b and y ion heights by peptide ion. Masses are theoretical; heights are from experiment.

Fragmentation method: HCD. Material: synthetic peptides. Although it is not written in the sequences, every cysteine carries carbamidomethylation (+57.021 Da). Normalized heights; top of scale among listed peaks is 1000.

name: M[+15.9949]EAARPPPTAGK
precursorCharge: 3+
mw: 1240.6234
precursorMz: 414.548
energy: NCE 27
m_z: [147.113, 204.134, 237.140, 275.171, 277.085, 285.666, 288.134, 334.192, 336.660, 348.122, 376.219, 385.187, 412.243, 433.713, 447.761, 473.272, 483.280, 519.755, 547.801, 570.325, 575.261, 667.377, 967.467]
rel_int: [112, 166, 9, 104, 95, 32, 29, 95, 32, 44, 90, 24, 50, 5, 388, 217, 1000, 6, 408, 78, 40, 153, 8]
assignment: ["y1", "y2", "y5 2+", "y3", "b2", "y6 2+", "b5 2+", "y7 2+", "b6 2+", "b3", "y4", "b7 2+", "y8 2+", "b8 2+", "y9 2+", "y5", "y10 2+", "b10 2+", "y11 2+", "y6", "b5", "y7", "b9"]

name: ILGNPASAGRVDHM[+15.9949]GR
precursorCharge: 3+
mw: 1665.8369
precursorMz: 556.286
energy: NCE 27
m_z: [175.119, 227.175, 284.197, 398.240, 472.230, 507.749, 516.235, 551.265, 586.783, 631.262, 635.309, 692.331, 720.842, 730.330, 777.384]
rel_int: [3, 151, 26, 50, 7, 13, 40, 36, 31, 2, 494, 102, 1000, 2, 222]
assignment: ["y1", "b2", "b3", "b4", "y8 2+", "y9 2+", "y4", "y10 2+", "y11 2+", "y5", "y12 2+", "y13 2+", "y14 2+", "y6", "y15 2+"]

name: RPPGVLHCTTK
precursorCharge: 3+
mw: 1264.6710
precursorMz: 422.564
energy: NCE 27
m_z: [147.113, 248.160, 254.156, 254.161, 310.698, 323.652, 349.208, 379.227, 380.195, 408.235, 429.729, 459.242, 506.766, 507.304, 509.239, 509.766, 555.292, 560.290, 620.388, 646.298, 757.447, 759.382, 915.472, 917.477, 1012.524]
rel_int: [281, 109, 93, 93, 37, 632, 91, 276, 236, 708, 27, 259, 126, 1000, 609, 165, 199, 83, 715, 693, 179, 172, 29, 24, 29]
assignment: ["y1", "y2", "b5 2+", "b2", "b6 2+", "y5 2+", "y3", "b7 2+", "y6 2+", "b4", "y7 2+", "b8 2+", "y9 2+", "b5", "y4", "b9 2+", "y10 2+", "b10 2+", "b6", "y5", "b7", "y6", "y8", "b8", "y9"]

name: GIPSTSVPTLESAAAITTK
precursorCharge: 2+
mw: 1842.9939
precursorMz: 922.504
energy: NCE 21
m_z: [147.113, 171.113, 248.160, 268.166, 349.208, 456.245, 462.292, 533.329, 543.277, 601.835, 604.366, 642.346, 651.369, 675.404, 739.398, 745.409, 762.436, 788.925, 837.451, 840.446, 891.478, 893.993, 953.530, 1004.562, 1082.573, 1105.610, 1169.605, 1202.663, 1240.642, 1301.731, 1311.679, 1382.716, 1388.763, 1489.811, 1495.800, 1576.843, 1673.896]
rel_int: [3, 6, 5, 6, 35, 26, 12, 11, 23, 14, 7, 193, 5, 4, 3, 6, 15, 1, 1000, 3, 27, 1, 9, 8, 3, 8, 2, 560, 1, 38, 3, 3, 42, 14, 7, 9, 10]
assignment: ["y1", "b2", "y2", "b3", "y3", "b5", "y4", "y5", "b6", "y12 2+", "y6", "b7", "y13 2+", "y7", "b8", "y15 2+", "y8", "y16 2+", "y17 2+", "b9", "y9", "y18 2+", "b10", "y10", "b11", "y11", "b12", "y12", "b13", "y13", "b14", "b15", "y14", "y15", "b16", "y16", "y17"]

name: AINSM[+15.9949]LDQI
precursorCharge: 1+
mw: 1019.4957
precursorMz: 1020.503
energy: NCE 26
m_z: [260.160, 386.203, 488.271, 533.239, 635.307, 646.323, 722.339, 761.350, 836.382, 889.408]
rel_int: [123, 240, 142, 1000, 302, 790, 224, 930, 302, 771]
assignment: ["y2", "b4", "y4", "b5", "y5", "b6", "y6", "b7", "y7", "b8"]

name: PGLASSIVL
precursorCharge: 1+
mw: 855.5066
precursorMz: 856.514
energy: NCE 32
m_z: [155.081, 231.170, 268.166, 339.203, 426.235, 513.267, 626.351, 725.419]
rel_int: [345, 61, 887, 1000, 659, 662, 563, 533]
assignment: ["b2", "y2", "b3", "b4", "b5", "b6", "b7", "b8"]

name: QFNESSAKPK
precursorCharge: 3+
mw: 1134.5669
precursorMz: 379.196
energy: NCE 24
m_z: [147.113, 244.166, 265.668, 276.134, 309.184, 372.261, 373.706, 430.727, 443.298, 519.220, 530.330, 617.362, 746.404]
rel_int: [993, 1000, 272, 159, 440, 338, 320, 509, 597, 139, 970, 682, 292]
assignment: ["y1", "y2", "y5 2+", "b2", "y6 2+", "y3", "y7 2+", "y8 2+", "y4", "b4", "y5", "y6", "y7"]

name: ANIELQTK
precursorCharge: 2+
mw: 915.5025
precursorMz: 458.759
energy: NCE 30
m_z: [147.113, 186.087, 248.160, 299.171, 366.219, 376.219, 489.303, 618.346, 731.430, 845.473]
rel_int: [276, 872, 355, 130, 69, 183, 918, 1000, 760, 91]
assignment: ["y1", "b2", "y2", "b3", "y6 2+", "y3", "y4", "y5", "y6", "y7"]